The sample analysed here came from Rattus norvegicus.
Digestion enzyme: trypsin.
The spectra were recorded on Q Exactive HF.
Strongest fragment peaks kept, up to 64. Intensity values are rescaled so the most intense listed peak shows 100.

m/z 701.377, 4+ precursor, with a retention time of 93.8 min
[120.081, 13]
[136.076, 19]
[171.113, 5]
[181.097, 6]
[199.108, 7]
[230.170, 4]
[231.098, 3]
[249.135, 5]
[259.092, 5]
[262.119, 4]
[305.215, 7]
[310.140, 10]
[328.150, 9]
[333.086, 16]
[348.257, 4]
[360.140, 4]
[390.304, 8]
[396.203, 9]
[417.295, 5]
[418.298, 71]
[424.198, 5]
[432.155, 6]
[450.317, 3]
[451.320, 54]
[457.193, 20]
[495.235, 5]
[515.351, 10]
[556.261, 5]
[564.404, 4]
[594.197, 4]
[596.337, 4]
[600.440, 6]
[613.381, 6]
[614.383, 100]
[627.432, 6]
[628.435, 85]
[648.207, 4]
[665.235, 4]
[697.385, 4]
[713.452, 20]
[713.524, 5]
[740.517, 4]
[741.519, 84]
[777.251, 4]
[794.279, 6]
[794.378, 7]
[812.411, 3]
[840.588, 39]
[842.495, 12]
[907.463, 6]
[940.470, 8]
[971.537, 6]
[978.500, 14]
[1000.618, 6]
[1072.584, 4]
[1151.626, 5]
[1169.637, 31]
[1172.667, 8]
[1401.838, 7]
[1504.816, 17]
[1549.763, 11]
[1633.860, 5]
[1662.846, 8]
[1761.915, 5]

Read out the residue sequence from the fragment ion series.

Precursor m/z = 701.377, charge = 4+, neutral mass = 2801.479 Da.

y ladder, read from the C-terminal end, beginning with water plus a proton (19.018):
y1 451.320: +432.302 = K(+304.21)
y2 614.383: +163.063 = Y
y3 713.452: +99.069 = V
y4 842.495: +129.043 = E
y5 971.537: +129.042 = E
y6 1072.584: +101.047 = T
y7 1169.637: +97.053 = P
Last y -> MH+ (whole peptide): 1632.85 = unidentified residues

b series, N-terminal residue first, counted from a proton (1.007):
b1 418.298: +417.291 = L/I with the terminal +304.21
b2 515.351: +97.053 = P
b3 628.435: +113.084 = L/I
b4 741.519: +113.084 = L/I
b5 840.588: +99.069 = V
b6 1000.618: +160.030 = C(+57.02)
b8 1172.667: +172.049 = tentatively D + G, order unknown
b? 1504.816: +332.149 = unidentified residues
b? 1633.860: +129.044 = E

From these steps alone: (tmtpro)-LPLLVC(cam)[172.049][332.149]EPTEEVYK(tmtpro). I and L are not distinguished.

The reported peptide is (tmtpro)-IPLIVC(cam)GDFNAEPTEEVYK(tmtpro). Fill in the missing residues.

GD accounts for the 172.049 gap (calc. 172.048).
FNA accounts for the 332.149 gap (calc. 332.148).
Calculated mass 2801.481 Da; observed 2801.479 Da.

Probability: 99%
Annotation:
614.383  y2
628.435  b3
741.519  b4
418.298  b1
451.320  y1
840.588  b5
1169.637  y7
457.193  internal EPTE
713.452  y3
136.076  immonium Y
1504.816  b11
333.086  internal C(cam)GD
120.081  immonium F
842.495  y4
310.140  internal EPT-H2O
515.351  b2
328.150  internal EPT
390.304  a1
1172.667  b8
305.215  tag ion
199.108  internal PT
181.097  internal PT-H2O
600.440  a3
1000.618  b6
971.537  y5
432.155  internal VC(cam)GD
1633.860  b12
1151.626  y7-H2O
259.092  internal EE
171.113  internal PT-CO
713.524  a4
556.261  internal PTEEV
360.140  internal TEE
262.119  internal FN
1072.584  y6
231.098  internal TE